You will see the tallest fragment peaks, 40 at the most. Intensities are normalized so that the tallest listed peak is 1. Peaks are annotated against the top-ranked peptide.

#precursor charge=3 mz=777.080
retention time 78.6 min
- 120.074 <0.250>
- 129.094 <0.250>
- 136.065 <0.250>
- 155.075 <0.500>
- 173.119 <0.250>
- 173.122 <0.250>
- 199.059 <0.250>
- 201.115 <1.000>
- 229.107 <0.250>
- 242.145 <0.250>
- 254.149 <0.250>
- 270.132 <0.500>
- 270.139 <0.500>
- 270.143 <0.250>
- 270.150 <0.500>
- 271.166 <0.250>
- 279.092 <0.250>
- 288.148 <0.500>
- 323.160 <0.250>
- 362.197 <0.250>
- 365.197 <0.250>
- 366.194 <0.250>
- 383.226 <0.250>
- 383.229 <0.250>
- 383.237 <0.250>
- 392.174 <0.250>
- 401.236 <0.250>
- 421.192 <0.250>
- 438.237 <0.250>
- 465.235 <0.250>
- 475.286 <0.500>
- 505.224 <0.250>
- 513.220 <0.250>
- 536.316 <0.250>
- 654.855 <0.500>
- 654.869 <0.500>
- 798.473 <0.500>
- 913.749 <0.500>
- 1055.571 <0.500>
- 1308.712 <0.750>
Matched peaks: 1308.712 [y13]; 475.286 [y4]; 654.855 [y13^2]; 270.143 [b3-H2O]; 362.197 [y3]; 383.229 [b4-H2O]; 401.236 [b4]
Putative peptide: SLSLYDIAGTPGVAADVSHINTK
ID confidence: tentative
Precursor neutral mass: 2328.218 Da

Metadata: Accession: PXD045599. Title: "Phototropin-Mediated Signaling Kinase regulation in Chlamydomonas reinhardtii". Sampled organism(s): Chlamydomonas reinhardtii. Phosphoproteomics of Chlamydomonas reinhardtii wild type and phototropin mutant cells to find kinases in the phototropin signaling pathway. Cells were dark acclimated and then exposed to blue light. Protease used: trypsin. Run on TripleTOF 5600.